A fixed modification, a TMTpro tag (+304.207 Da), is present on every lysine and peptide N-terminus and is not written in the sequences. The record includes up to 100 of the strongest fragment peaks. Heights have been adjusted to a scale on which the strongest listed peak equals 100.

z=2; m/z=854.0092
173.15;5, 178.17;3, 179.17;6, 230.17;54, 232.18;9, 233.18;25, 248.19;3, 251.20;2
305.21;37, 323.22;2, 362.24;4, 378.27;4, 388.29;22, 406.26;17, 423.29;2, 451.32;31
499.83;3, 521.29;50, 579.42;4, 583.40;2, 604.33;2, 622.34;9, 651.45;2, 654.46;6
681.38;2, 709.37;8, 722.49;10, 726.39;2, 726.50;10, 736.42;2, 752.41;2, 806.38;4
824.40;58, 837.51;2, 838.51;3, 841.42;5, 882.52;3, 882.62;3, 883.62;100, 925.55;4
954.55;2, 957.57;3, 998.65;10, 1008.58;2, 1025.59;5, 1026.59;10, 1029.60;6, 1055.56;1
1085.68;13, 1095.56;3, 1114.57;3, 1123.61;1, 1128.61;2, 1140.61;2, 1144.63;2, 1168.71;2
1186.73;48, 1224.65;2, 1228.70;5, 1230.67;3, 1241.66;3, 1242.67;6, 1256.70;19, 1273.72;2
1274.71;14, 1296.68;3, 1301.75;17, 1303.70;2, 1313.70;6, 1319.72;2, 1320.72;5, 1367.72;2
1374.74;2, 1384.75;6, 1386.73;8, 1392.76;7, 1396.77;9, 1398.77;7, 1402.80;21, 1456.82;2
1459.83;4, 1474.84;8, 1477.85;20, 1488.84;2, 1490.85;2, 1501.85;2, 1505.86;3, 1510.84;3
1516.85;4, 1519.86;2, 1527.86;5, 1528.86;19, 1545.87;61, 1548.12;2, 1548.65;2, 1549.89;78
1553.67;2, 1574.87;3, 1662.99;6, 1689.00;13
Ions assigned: 451.32: y1 | 883.62: y2 | 998.65: y3 | 1085.68: y4 | 1186.73: y5 | 1301.75: y6 | 406.26: b1 | 521.29: b2 | 622.34: b3 | 709.37: b4 | 824.40: b5 | 1256.70: b6 | 1168.71: y5-H2O | 604.33: b3-H2O | 806.38: b5-H2O | 378.27: a1 | 681.38: a4 | 1228.70: a6 | 736.42: internal TSDK | 305.21: whole tag
Ranking:
* TDTSDKK: almost certain, 99%
Mods: only the fixed ones; Chemical formula: C55[13C]21H130N12[15N]6O24; Theoretical neutral mass: 1706.0032 Da; Explained intensity: 42%; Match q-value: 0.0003; Protein: 14-3-3 protein theta (Ywhaq, P68254); Precursor neutral mass: 1706.004 Da; Residues whose order the peaks leave open: none

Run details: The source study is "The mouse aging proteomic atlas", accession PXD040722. The sample was obtained from Mus musculus. Sample details: strain: C57BL/6J; genotype: wild type; mixed in run: ages 6, 15, 24 and 30 months. For digestion, trypsin was used. Instrument for these spectra: Orbitrap Fusion Lumos.